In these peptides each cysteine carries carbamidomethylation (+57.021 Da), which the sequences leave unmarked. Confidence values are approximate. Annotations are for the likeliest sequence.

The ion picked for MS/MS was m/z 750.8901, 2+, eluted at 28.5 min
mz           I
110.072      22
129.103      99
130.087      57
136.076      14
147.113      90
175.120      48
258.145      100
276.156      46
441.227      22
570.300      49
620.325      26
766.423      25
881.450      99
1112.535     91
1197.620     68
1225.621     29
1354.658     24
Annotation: [(129.10, "y1-H2O"), (130.09, "y1-NH3"), (147.11, "y1"), (258.15, "y2-H2O"), (276.16, "y2"), (441.23, "b9 2+"), (570.30, "b6"), (620.33, "y6"), (766.42, "b8"), (881.45, "b9"), (1112.54, "b12"), (1197.62, "a13"), (1225.62, "b13"), (1354.66, "b14")]
Peptide call: GGARVEPVDSSGIEK, probability 90%
Formula: C62H105N19O24
Monoisotopic mass: 1499.7580 Da
Precursor mass error: +5.1 ppm
Explained intensity: 91%
Cleavages seen: 6 of 14

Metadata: Derived from Equus caballus. Recorded for this sample: material: synovial fluid; extract: ProteoMiner depleted. Digestion: trypsin. Measurements were performed with Q Exactive as the instrument.